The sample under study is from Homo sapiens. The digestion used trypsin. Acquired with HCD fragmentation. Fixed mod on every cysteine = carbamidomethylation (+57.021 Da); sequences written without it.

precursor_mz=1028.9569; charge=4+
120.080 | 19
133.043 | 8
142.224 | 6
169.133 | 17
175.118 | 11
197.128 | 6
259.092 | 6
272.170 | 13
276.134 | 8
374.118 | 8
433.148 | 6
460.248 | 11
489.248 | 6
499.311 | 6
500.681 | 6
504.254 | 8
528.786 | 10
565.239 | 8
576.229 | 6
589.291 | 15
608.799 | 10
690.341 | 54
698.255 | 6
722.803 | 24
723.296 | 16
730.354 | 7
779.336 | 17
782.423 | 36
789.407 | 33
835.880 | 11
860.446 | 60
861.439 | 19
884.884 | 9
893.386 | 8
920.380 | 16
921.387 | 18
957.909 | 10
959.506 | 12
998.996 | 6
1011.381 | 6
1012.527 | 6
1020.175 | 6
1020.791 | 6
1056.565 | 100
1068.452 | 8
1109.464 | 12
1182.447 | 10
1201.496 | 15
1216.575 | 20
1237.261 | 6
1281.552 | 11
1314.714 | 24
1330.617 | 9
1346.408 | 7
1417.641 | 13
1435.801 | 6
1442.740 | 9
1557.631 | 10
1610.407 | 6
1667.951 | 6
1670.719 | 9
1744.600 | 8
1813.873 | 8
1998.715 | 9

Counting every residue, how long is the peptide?
Residues: 36.

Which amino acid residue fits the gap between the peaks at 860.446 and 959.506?
Gap of 99.060 observed, consistent with residue mass 99.068 for valine (V).

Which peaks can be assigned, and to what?
* 120.080 = imm(F)
* 133.043 = imm(C(cam))
* 169.133 = int PV-CO
* 175.118 = y1
* 197.128 = int PV
* 259.092 = int EE
* 272.170 = y2
* 276.134 = int FQ
* 374.118 = int EED
* 460.248 = y4
* 528.786 = y10++
* 576.229 = b11-H2O++
* 589.291 = y5
* 608.799 = y11++
* 690.341 = y6
* 722.803 = b13++
* 779.336 = b14++
* 789.407 = y7
* 835.880 = b15++
* 860.446 = y8
* 884.884 = b16-NH3++
* 893.386 = b16++
* 957.909 = b17++
* 959.506 = y9
* 1011.381 = b9
* 1056.565 = y10
* 1201.496 = b21++
* 1216.575 = y11
* 1330.617 = y12
* 1417.641 = y13

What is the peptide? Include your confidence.
1. EGDKEEDHAGTFQIIDEEETQFM(ox)SNCPVAVTESTPR (prob. 0.99)

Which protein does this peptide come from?
Spondin-1 (SPON1, Q9HCB6), residues 103 to 138.

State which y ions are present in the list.
y1, y2, y4, y5, y6, y7, y8, y9, y10, y11, y12 and y13.